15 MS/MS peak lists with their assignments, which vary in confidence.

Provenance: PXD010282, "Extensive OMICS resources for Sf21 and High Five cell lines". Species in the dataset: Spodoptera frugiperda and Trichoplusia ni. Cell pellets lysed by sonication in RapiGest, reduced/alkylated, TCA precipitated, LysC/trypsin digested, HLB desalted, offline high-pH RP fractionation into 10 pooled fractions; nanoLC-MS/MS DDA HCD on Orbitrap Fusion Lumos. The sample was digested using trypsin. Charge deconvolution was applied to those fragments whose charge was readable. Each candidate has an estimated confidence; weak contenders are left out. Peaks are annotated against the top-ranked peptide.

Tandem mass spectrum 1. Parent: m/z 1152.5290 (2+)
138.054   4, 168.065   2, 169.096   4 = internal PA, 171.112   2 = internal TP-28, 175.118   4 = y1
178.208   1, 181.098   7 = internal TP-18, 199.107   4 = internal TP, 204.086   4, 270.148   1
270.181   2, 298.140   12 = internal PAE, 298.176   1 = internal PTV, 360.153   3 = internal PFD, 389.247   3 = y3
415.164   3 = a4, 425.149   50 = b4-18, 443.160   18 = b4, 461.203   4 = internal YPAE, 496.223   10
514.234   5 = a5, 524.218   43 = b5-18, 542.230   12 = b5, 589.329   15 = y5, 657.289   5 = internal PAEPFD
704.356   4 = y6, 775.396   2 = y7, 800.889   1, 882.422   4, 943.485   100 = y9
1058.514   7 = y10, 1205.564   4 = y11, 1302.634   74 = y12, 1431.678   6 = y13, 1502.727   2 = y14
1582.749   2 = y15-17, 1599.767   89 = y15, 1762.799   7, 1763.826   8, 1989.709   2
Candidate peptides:
1) C[Pyro-carbamidomethyl]TPTVYPAEPFDPAADAETLR (0.70)
2) none of these (0.30)

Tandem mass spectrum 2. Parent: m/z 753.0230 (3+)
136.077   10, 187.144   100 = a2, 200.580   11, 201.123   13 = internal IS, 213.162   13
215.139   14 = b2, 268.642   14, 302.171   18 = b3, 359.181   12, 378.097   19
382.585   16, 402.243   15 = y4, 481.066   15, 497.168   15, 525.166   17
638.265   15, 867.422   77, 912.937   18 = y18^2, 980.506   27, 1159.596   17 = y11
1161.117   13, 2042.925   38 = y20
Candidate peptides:
1) TISMMAGDGPHNVAMLNN[Deamidated]GAVR (0.50)
2) TISMMAGDGPHN[Deamidated]VAMLNNGAVR (0.05)
3) none of these (0.45)
The doubt is over which residue is modified.

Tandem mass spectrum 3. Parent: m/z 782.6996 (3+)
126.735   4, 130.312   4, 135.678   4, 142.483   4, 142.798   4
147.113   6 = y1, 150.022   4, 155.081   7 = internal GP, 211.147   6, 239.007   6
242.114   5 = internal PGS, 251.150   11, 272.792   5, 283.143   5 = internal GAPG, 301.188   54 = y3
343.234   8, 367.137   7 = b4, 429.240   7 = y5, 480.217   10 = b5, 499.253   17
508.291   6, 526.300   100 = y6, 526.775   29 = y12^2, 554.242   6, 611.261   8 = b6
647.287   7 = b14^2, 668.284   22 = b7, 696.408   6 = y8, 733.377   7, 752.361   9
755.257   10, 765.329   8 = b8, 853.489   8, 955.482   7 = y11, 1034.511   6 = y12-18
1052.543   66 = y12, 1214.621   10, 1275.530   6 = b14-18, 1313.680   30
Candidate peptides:
1) GDHGLMGPPGTDGTPGSN[Deamidated]GIPGAPGK selected as M+1 (0.90)

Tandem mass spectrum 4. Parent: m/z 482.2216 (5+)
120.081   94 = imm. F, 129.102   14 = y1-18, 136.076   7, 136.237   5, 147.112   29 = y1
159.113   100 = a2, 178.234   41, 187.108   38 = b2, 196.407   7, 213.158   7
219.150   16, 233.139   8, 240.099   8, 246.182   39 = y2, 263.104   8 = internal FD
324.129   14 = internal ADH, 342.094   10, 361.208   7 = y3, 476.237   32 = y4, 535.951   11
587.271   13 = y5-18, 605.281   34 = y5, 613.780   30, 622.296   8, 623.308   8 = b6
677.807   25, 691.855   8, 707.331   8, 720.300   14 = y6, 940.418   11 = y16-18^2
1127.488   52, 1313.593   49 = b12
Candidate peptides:
1) SVADHLGTEHHEVQFDEN[Deamidated]DVK (0.90)

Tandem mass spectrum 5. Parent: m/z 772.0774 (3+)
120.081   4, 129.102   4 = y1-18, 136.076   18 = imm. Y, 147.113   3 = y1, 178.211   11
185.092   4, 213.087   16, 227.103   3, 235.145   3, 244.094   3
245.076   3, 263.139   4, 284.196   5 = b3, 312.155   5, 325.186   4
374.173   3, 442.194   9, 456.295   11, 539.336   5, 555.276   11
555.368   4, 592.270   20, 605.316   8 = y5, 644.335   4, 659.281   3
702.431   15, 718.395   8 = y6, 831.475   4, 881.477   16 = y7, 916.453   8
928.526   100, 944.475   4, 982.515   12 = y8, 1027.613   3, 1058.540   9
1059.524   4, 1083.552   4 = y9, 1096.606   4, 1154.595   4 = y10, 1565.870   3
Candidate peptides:
1) LGLVQTAYANGAATTYITDELK selected as M+1 (0.80)
2) LGLVQTAYAN[Deamidated]GAATTYITDELK (0.10)
Deamidation and a 13C precursor both add about 1 Da.

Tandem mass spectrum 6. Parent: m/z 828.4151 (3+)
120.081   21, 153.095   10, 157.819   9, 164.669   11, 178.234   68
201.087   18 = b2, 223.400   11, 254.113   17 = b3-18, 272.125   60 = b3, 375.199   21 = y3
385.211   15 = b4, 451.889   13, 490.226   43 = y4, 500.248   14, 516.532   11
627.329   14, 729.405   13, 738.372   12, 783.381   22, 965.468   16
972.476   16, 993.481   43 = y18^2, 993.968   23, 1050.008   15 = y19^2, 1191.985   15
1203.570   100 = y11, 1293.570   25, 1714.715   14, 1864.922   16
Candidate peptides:
1) EAALLGPVTYHQPPHGPLDN[Deamidated]AER (0.90)

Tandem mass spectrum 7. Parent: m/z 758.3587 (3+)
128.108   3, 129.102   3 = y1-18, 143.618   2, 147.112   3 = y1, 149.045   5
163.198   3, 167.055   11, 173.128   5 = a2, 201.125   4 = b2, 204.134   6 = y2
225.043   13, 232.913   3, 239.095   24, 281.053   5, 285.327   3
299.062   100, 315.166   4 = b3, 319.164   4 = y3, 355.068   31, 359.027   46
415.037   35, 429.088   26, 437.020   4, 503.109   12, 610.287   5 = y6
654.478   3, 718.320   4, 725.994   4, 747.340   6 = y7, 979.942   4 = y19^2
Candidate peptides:
1) VTNSLAGHTDGVTC[Carbamidomethyl]IHGAYN[Deamidated]GK (0.90)

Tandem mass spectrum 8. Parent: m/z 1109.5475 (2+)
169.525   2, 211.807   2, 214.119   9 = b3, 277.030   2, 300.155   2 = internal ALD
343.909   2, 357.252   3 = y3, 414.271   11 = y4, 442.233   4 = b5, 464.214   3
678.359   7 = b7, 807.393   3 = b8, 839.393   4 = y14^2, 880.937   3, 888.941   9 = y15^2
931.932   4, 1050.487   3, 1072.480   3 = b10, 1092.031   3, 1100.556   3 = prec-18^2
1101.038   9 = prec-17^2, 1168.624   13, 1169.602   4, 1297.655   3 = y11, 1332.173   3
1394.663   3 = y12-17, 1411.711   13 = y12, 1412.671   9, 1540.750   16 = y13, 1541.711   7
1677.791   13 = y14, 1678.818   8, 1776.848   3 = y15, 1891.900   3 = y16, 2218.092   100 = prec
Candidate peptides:
1) AAALDVHENEPFNVFQGPLK, carrying a sodium ion in place of a proton (+21.982 Da) at an undetermined site (0.90)

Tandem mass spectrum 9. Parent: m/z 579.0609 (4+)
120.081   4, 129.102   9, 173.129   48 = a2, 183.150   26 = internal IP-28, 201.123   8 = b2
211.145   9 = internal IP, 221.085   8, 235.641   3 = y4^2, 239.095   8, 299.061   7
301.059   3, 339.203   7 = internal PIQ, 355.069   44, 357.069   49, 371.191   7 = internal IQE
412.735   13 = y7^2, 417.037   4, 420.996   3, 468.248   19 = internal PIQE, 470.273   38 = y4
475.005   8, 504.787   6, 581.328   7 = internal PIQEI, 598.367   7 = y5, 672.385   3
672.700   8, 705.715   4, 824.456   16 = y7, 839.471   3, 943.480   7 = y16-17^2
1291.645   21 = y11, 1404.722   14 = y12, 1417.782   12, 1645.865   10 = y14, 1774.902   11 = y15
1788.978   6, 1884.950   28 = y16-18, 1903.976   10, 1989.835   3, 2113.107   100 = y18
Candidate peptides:
1) SIPIQEIQLGKTT[Phospho]PEKPPTR (0.70)
2) SIPIQEIQLGKT[Phospho]TPEKPPTR (0.30)
The doubt is over which residue is modified.

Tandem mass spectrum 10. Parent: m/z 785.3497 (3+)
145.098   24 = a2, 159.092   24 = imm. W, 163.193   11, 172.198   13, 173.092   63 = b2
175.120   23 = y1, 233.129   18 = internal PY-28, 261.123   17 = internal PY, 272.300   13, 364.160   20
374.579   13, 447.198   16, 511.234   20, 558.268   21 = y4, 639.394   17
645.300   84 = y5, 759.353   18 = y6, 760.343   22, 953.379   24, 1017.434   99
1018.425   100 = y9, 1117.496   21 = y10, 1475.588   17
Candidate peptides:
1) TALPYWFENDVGSN[Deamidated]NSGYYR (0.65)
2) TALPYWFENDVGSNN[Deamidated]SGYYR (0.15)
3) none of these (0.20)
The doubt is over which residue is modified.

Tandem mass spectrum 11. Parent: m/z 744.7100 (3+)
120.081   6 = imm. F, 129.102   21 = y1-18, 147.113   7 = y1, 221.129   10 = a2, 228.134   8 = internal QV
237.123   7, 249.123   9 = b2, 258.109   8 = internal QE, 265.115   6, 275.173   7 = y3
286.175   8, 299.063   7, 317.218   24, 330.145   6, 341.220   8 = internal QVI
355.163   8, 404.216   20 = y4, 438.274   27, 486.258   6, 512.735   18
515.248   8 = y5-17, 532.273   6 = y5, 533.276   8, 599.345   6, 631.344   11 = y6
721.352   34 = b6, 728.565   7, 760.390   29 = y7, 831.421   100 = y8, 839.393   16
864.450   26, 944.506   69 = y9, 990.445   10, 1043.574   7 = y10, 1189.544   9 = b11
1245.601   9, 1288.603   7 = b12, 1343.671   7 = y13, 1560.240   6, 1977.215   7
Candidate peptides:
1) TFKTENPAN[Deamidated]GQVIAEVQEAGK (0.95)

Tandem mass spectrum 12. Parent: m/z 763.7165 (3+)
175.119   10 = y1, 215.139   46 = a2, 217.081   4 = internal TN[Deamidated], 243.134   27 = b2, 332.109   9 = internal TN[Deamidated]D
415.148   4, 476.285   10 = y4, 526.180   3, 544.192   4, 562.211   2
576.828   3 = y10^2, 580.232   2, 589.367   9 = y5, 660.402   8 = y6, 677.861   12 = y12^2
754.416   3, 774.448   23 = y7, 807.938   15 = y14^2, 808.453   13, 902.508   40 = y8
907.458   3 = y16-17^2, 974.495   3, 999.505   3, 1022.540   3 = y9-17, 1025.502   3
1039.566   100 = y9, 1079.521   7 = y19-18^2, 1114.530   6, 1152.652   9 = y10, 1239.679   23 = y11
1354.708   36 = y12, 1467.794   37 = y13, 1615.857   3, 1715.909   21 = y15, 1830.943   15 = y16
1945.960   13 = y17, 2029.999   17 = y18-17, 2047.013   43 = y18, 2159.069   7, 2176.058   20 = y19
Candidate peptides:
1) IETN[Deamidated]DTFLDSIHQNAITSIR (0.95)

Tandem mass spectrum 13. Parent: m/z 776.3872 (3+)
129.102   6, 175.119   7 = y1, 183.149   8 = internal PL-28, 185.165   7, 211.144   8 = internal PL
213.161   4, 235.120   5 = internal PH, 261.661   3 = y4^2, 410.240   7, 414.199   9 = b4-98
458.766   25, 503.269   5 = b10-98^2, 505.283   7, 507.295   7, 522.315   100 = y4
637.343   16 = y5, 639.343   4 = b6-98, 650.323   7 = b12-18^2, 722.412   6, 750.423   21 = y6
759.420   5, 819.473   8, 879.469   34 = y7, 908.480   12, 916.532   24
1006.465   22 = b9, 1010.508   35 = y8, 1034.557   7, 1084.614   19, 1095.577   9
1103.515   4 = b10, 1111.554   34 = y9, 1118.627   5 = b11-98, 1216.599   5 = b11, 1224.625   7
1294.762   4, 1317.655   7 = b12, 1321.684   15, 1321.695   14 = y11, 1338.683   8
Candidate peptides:
1) KSES[Phospho]PKPTAPLTMEIDPHLR (0.70)
2) KS[Phospho]ESPKPTAPLTMEIDPHLR (0.20)
The doubt is over which residue is modified.

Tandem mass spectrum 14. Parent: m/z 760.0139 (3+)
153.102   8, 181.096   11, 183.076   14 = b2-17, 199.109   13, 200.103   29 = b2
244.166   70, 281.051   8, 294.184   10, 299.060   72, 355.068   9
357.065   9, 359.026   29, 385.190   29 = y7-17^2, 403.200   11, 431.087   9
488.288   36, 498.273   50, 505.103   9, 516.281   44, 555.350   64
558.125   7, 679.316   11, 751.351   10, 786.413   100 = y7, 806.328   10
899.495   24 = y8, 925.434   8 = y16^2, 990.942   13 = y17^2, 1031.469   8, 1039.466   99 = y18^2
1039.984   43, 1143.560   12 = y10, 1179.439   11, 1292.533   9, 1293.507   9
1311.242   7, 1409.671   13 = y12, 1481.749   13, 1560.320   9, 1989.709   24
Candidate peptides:
1) AQPMGYGYHEEDIPEQGSLR selected as M+1 (0.90)

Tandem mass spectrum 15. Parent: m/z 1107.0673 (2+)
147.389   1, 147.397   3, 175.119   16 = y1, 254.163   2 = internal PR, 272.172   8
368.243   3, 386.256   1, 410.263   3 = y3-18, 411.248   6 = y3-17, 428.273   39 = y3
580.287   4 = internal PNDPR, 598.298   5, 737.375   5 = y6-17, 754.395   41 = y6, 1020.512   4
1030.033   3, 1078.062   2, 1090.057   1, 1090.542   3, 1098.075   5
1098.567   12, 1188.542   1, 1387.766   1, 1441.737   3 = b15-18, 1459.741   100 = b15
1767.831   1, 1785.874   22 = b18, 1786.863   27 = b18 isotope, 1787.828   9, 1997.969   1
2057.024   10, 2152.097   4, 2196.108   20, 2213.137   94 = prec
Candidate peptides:
1) EALLGEAQAGAVIVDPNDPRR + a sodium ion in place of a proton (+21.982 Da) (site open) (0.40)
2) none of these (0.60)